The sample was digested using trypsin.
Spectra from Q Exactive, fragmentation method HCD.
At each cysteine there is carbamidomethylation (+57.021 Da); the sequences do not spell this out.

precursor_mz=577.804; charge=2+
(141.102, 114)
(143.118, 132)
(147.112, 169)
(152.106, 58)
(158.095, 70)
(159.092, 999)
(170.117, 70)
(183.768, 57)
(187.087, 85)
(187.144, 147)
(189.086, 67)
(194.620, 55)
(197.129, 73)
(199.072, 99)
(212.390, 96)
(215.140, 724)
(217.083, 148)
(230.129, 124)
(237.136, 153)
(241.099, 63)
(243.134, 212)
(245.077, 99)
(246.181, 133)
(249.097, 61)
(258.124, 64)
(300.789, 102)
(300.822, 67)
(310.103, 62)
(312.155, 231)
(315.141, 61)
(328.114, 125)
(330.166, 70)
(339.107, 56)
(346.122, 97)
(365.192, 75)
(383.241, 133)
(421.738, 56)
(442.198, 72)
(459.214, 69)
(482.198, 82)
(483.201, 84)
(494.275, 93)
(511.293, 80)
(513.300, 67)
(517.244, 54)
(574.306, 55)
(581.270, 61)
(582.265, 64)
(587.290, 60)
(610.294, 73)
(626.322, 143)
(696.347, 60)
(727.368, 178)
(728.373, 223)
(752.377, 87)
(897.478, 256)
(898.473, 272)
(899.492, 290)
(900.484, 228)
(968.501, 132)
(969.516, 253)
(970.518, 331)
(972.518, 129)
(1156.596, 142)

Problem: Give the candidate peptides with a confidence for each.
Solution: WAGLTDQHVK
How sure: 99%

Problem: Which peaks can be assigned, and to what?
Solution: 147.112 [y1]; 159.092 [W immonium]; 230.129 [a2]; 246.181 [y2]; 258.124 [b2]; 312.155 [LTD-H2O internal]; 315.141 [b3]; 330.166 [LTD internal]; 365.192 [QHV internal]; 383.241 [y3]; 482.198 [TDQH internal]; 494.275 [y4-NH3]; 511.293 [y4]; 626.322 [y5]; 727.368 [y6]; 897.478 [y8]; 898.473 [y8 13C]; 968.501 [y9]

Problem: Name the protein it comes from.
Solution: 3-ketoacyl-CoA thiolase, mitochondrial (Acaa2, P13437), residues 149 to 158.